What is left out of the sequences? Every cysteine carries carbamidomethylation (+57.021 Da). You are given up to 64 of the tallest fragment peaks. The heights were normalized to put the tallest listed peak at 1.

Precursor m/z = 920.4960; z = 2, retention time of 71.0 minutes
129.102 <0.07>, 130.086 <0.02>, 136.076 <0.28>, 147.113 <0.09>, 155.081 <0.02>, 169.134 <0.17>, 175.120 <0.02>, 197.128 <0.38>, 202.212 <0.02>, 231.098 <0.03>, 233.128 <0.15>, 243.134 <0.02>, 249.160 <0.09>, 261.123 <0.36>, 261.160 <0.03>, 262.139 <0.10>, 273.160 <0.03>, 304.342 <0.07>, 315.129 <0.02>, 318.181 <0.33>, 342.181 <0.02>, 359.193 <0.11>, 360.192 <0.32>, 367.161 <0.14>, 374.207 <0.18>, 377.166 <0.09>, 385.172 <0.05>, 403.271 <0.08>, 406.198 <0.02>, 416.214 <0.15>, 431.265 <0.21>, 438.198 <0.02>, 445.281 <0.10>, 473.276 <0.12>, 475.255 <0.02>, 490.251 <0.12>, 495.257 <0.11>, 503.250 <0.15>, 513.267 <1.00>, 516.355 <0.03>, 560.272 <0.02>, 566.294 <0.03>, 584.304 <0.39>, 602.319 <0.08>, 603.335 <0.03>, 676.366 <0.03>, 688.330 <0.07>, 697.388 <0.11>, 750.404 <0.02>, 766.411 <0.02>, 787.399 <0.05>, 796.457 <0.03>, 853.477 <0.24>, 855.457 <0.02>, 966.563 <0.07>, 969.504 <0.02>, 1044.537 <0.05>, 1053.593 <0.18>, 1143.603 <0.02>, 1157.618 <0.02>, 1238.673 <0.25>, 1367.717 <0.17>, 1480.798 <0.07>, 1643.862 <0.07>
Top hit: VPYIEGQSIGVIAPGPDK
Confidence: 99%
Next best: none
PTMs: none
Molecular formula: C84H134N20O26
Share of listed intensity explained: 82%
Cleavages seen: 15 of 17
Precursor neutral mass: 1838.977 Da
Residues the ladder does not order: V1-P2, G6-Q7
Annotated peaks: y1-H2O at 129.102, y1-NH3 at 130.086, immonium Y at 136.076, y1 at 147.113, int(PG) at 155.081, a2 at 169.134, b2 at 197.128, int(PY-CO) at 233.128, int(IE) at 243.134, int(PY) at 261.123, y2 at 262.139, int(EGQ) at 315.129, b3-H2O at 342.181, y3 at 359.193, b3 at 360.192, int(PGPD) at 367.161, int(PYI) at 374.207, int(YIE) at 406.198, y4 at 416.214, a4 at 445.281, b4 at 473.276, y5-H2O at 495.257, int(PYIE) at 503.250, y5 at 513.267, int(PYIEG) at 560.272, y6-H2O at 566.294, y6 at 584.304, b5 at 602.319, int(PYIEGQ) at 688.330, y7 at 697.388, b7 at 787.399, y8 at 796.457, y9 at 853.477, y10 at 966.563, b9-H2O at 969.504, b10 at 1044.537, y11 at 1053.593, b11 at 1143.603, y13 at 1238.673, y14 at 1367.717, y15 at 1480.798, y16 at 1643.862

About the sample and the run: Digestion was done with trypsin. These spectra were measured on Q Exactive.